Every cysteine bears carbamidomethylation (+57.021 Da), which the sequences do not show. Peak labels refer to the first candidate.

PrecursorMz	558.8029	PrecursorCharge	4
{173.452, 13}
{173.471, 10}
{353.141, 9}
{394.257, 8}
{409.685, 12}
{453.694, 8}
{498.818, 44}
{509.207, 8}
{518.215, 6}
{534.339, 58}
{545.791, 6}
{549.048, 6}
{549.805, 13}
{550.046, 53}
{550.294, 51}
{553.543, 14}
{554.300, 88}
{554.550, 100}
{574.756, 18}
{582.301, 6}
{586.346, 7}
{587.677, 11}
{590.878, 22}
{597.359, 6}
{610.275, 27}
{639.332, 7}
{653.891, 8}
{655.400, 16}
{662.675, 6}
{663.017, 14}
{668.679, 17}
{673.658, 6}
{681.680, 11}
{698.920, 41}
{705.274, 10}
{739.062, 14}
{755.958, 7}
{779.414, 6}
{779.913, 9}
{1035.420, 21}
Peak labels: 498.818 -> y8^2+, 534.339 -> y9^2+ +A, 590.878 -> y10^2+ +L, 394.257 -> y10^3+, 655.400 -> y11^2+ +E, 698.920 -> y12^2+ +S, 587.677 -> y15^3+ +NHL, 705.274 -> b6-18, 353.141 -> b6-18^2+, 409.685 -> b7-18^2+, 453.694 -> b8-17^2+, 1035.420 -> b9-17, 518.215 -> b9-17^2+, 574.756 -> b10-17^2+, 610.275 -> b11-17^2+, 554.300 -> parent-18^4+, 554.550 -> parent-17^4+
Matches: {"QPDMNHLSELALRLPLQTR": 0.90}
Modified residues: none
Formula: C96H162N30O29S
Error: -0.9 ppm
Backbone bonds with an ion: 6 of 18
From protein: VPS35 endosomal protein-sorting factor-like (Vps35l, Q8BWQ6)
Location: 944-962
Protein's organism: Mus musculus
Neutral mass: 2231.182 Da

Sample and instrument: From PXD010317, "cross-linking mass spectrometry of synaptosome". Sampled organism(s): Mus musculus. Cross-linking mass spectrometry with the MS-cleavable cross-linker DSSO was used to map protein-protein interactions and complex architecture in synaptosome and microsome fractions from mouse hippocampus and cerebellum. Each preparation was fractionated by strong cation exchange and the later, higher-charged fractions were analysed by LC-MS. Recorded for this sample: run type: fraction series; strain: C57BL/6; material: hippocampus; extract: synaptosome fraction; treatment: DSSO cross-linking; fraction: SCX fraction 17. Digestion: trypsin. How were the spectra acquired? On LTQ Orbitrap Elite, using CID.